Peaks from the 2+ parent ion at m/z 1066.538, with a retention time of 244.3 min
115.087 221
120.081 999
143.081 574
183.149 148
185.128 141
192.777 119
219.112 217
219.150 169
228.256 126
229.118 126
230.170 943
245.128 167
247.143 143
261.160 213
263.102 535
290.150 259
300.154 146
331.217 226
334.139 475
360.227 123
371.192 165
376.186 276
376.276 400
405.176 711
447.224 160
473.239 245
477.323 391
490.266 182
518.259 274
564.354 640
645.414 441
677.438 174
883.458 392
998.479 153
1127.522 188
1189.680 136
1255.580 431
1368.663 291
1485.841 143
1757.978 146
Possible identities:
#1 AAFDIFVLGAEDGC(mmts)ISTK(tmt), 0.99
Calculated monoisotopic mass: 2131.0533 Da
Bonds covered: 13 of 17
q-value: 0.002
Protein match: Troponin C, slow skeletal and cardiac muscles (TNNC1, P02591)
Residues the ladder does not order: F6-V7, G9-A10, G13-C14
Ion assignments:
115.087 221 a2
120.081 999 immonium F
143.081 574 b2
183.149 148 ?
185.128 141 ?
192.777 119 ?
219.112 217 internal AF
219.150 169 internal FV-CO
228.256 126 ?
229.118 126 internal DI
230.170 943 intact tag
245.128 167 ?
247.143 143 internal FV
261.160 213 internal IF
263.102 535 internal FD
290.150 259 b3
300.154 146 ?
331.217 226 ?
334.139 475 internal AFD
360.227 123 internal IFV
371.192 165 internal LGAE
376.186 276 internal FDI
376.276 400 y1
405.176 711 b4
447.224 160 internal AFDI
473.239 245 ?
477.323 391 y2
490.266 182 a5
518.259 274 b5
564.354 640 y3
645.414 441 ?
677.438 174 y4
883.458 392 y6
998.479 153 y7
1127.522 188 y8
1189.680 136 ?
1255.580 431 y10
1368.663 291 y11
1485.841 143 ?
1757.978 146 ?

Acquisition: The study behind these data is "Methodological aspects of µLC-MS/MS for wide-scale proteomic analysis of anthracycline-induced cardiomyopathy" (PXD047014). Sample species: Oryctolagus cuniculus. The sample: strain: New Zealand White; material: left ventricular myocardium; tmt channels: daunorubicin-treated and saline control, 3 animals each. Proteolysis was carried out with trypsin. MS2 spectra: HCD, acquired on Q Exactive.